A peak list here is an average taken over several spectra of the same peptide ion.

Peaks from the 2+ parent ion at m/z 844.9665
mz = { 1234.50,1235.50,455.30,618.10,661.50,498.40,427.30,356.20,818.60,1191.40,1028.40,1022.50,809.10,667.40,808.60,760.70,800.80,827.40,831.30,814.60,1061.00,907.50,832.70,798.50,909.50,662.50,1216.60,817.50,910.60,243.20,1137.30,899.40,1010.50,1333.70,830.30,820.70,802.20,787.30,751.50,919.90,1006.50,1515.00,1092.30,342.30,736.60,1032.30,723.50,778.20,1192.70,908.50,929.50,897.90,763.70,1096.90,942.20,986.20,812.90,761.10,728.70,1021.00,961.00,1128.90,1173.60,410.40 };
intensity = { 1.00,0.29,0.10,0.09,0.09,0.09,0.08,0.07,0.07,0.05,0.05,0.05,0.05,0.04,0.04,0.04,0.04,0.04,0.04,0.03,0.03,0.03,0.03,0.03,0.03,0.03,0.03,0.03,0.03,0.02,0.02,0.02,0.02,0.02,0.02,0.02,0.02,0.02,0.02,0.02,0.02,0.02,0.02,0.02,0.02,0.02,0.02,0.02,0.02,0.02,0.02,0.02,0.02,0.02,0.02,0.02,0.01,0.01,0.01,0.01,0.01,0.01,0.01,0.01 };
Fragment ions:
498.40 y4
661.50 y5 +Y
760.70 y6 +V
907.50 y7 +F
1022.50 y8 +D
1234.50 y10 +PD
618.10 y10²⁺
1333.70 y11 +V
243.20 b2 +LE
356.20 b3 +L
455.30 b4 +V
1028.40 b9
1191.40 b10 +Y
1216.60 y10-H2O
1010.50 b9-H2O
427.30 a4
662.50 y5 iso1
908.50 y7 iso1
1235.50 y10 iso1
Proposed peptide: LELVPDDFVYPLLR, 0.99
Molecular formula: C81H125N17O22
Monoisotopic mass: 1687.9185 Da
Share of listed intensity explained: 67%
Bonds covered: 8 of 13
Protein: TBC domain-containing protein C23D3.03c (SPAC23D3.03c, Q09844)
Protein positions: 382-395
Species: Schizosaccharomyces pombe
Residues the ladder does not order: L1-E2, P5-D6, P11-R14

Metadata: The sample was prepared from Schizosaccharomyces pombe. Ion dissociation was performed by CID. Fragment m/z values are accurate only to about 0.5.